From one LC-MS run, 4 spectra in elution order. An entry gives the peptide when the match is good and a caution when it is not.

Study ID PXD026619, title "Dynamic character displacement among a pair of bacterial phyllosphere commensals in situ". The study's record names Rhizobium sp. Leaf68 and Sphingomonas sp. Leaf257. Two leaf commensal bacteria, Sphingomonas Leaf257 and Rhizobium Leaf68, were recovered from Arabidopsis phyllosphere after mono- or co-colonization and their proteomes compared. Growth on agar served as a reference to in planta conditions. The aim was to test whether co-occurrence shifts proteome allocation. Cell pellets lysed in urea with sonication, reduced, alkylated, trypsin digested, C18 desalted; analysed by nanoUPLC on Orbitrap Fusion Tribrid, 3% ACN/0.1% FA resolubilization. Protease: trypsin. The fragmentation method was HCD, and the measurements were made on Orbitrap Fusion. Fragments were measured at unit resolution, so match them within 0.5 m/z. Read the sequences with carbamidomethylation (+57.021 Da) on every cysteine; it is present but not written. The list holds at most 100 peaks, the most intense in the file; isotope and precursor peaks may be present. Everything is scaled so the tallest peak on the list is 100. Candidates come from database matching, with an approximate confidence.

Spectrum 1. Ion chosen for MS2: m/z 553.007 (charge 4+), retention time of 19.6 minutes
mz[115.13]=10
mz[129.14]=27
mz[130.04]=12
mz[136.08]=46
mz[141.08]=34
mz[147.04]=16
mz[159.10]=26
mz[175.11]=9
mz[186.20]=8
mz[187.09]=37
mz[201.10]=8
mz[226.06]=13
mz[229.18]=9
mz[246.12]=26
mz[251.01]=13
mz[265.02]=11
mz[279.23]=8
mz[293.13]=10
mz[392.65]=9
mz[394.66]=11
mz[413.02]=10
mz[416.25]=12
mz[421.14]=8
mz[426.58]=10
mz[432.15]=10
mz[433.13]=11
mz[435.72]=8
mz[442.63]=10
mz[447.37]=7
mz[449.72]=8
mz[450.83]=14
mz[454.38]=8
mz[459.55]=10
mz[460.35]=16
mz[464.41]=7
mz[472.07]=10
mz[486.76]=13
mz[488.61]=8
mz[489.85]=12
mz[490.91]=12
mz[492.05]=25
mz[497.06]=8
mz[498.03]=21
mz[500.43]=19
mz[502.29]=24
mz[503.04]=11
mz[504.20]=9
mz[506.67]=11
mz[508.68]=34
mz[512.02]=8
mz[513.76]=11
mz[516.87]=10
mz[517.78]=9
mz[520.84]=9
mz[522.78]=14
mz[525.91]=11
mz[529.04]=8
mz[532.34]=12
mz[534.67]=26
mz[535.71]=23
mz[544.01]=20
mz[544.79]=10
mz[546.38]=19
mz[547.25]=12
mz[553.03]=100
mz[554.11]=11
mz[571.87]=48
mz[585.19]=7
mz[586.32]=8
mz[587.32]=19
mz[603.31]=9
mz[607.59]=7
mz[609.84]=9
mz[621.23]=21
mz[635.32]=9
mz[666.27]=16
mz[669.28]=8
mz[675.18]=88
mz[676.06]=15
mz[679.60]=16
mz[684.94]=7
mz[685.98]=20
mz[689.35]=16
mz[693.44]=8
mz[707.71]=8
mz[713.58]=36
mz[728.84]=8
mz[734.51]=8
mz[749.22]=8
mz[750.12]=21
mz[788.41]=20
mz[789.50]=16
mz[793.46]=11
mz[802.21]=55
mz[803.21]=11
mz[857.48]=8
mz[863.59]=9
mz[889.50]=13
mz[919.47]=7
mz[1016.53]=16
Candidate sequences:
1. ADYEQPKSGGCPMGGKGGGEVK [firm, 98%]
Share of listed intensity explained: 30%; Cleavages seen: 10 of 21; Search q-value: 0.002
Peak labels: 129.14 = y(1)-H2O; 136.08 = imm. Y; 147.04 = y(1); 159.10 = a(2); 187.09 = b(2); 246.12 = y(2); 432.15 = y(4); 508.68 = y(11) 2+; 546.38 = y(6); 675.18 = y(20) 3+; 689.35 = y(15) 2+; 713.58 = y(21) 3+; 788.41 = y(9); 802.21 = y(17) 2+; 889.50 = b(18) 2+; 1016.53 = y(11)

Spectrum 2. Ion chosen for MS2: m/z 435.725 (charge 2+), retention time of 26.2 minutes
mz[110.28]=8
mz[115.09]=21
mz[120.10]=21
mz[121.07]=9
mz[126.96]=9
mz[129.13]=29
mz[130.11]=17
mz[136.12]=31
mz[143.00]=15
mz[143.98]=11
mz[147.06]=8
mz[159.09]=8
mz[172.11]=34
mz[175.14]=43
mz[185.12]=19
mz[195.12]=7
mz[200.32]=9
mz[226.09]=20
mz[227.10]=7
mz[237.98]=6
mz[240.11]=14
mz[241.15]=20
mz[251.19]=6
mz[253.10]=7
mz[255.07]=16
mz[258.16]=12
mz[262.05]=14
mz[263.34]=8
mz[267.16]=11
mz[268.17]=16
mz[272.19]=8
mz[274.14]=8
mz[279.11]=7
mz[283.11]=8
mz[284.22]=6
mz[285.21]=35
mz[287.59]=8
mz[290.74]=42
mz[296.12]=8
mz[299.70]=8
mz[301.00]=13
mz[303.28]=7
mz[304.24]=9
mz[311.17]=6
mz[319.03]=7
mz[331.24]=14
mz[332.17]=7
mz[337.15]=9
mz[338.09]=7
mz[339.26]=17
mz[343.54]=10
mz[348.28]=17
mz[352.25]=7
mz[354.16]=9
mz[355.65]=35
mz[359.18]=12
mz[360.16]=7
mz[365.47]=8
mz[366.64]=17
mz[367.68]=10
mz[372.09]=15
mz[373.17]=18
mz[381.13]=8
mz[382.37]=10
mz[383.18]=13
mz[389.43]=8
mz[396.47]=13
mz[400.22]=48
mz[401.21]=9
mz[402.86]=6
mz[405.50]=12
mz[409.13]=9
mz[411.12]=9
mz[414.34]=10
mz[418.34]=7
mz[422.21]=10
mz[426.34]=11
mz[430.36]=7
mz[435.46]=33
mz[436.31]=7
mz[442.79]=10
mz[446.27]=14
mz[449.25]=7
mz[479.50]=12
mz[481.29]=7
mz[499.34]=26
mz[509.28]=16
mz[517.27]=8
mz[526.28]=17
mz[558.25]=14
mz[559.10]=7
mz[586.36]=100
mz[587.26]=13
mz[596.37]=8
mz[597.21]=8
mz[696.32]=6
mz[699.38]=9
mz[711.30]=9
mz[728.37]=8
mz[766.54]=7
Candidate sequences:
1. NLGEGGAPR [tentative, 60%]
2. NGLEGGAPR [speculative, 5%]
3. anything else [speculative, 35%]
Two adjacent residues could be the other way round.
Peak labels under the best match: 175.14 = y(1); 267.16 = b(3)-H2O; 268.17 = b(3)-NH3; 272.19 = y(2); 285.21 = b(3); 400.22 = y(4); 401.21 = y(4) iso1; 414.34 = b(4); 586.36 = y(6); 587.26 = y(6) iso1; 696.32 = b(8)

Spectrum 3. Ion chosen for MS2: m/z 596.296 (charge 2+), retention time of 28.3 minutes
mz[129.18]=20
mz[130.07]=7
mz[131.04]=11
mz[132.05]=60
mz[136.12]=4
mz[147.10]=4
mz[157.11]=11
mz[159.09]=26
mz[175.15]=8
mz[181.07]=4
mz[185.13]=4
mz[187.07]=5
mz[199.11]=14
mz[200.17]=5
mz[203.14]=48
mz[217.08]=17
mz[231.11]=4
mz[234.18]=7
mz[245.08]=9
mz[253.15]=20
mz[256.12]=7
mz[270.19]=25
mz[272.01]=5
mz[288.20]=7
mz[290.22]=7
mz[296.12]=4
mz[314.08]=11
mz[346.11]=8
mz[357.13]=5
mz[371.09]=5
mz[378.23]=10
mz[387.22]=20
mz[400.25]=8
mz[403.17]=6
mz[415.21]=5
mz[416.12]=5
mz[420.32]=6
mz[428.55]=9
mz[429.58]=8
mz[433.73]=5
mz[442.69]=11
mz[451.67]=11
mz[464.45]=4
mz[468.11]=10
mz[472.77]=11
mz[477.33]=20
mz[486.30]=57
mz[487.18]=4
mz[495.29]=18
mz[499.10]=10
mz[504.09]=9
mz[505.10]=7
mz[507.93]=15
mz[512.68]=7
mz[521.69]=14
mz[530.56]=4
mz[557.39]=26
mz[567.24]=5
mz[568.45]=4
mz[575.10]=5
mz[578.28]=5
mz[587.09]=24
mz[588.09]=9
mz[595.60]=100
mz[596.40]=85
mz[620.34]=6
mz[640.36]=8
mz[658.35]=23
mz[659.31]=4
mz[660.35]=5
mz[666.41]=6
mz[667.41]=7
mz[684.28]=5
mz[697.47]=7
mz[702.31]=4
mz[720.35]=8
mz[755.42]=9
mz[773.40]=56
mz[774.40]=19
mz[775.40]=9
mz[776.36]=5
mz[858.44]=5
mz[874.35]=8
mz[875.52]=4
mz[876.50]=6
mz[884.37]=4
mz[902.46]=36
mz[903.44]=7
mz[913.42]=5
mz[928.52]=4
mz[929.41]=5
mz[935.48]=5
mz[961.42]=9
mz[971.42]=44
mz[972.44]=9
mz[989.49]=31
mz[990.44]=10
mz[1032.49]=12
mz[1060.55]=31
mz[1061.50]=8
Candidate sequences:
1. IRTGETDESAL [firm, 99%]
Share of listed intensity explained: 39%; Cleavages seen: 7 of 10; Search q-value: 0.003
Peak labels: 132.05 = y(1); 185.13 = y(2)-H2O; 203.14 = y(2); 253.15 = b(2)-NH3; 270.19 = b(2); 290.22 = y(3); 387.22 = b(7) 2+; 400.25 = a(4); 557.39 = b(5); 587.09 = prec-H2O 2+; 640.36 = b(6)-H2O; 658.35 = b(6); 659.31 = b(6) iso1; 755.42 = b(7)-H2O; 773.40 = b(7); 774.40 = b(7) iso1; 884.37 = b(8)-H2O; 902.46 = b(8); 903.44 = b(8) iso1; 971.42 = b(9)-H2O; 989.49 = b(9); 990.44 = b(9) iso1; 1060.55 = b(10)

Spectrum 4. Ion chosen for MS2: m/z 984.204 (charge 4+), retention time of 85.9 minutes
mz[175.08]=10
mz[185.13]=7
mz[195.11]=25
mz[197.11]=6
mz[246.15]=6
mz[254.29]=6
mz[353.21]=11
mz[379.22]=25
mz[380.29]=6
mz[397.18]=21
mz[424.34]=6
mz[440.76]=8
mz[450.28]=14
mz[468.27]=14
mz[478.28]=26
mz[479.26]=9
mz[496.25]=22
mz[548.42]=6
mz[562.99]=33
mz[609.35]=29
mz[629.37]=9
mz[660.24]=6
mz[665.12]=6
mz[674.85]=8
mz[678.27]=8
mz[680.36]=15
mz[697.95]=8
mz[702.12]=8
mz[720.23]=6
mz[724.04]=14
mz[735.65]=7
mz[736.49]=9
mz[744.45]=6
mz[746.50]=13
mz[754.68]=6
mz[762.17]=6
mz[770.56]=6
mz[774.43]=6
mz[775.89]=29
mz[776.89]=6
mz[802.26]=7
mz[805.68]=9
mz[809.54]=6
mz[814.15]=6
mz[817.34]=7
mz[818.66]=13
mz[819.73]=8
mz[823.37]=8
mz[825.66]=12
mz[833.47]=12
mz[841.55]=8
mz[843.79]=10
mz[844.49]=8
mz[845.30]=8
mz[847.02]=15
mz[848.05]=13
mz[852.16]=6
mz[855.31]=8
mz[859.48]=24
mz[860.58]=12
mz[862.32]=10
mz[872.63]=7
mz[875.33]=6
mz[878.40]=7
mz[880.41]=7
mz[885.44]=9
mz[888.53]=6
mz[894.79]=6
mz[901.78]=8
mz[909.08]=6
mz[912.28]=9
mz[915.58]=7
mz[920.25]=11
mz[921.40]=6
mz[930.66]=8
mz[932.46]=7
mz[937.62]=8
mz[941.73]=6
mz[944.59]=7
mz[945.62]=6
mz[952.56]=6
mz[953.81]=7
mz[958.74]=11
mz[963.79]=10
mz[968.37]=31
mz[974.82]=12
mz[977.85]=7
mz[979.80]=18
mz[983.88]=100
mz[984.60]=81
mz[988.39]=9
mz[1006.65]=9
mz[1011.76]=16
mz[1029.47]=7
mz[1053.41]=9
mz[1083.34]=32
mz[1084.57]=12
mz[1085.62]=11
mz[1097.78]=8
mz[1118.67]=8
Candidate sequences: unknown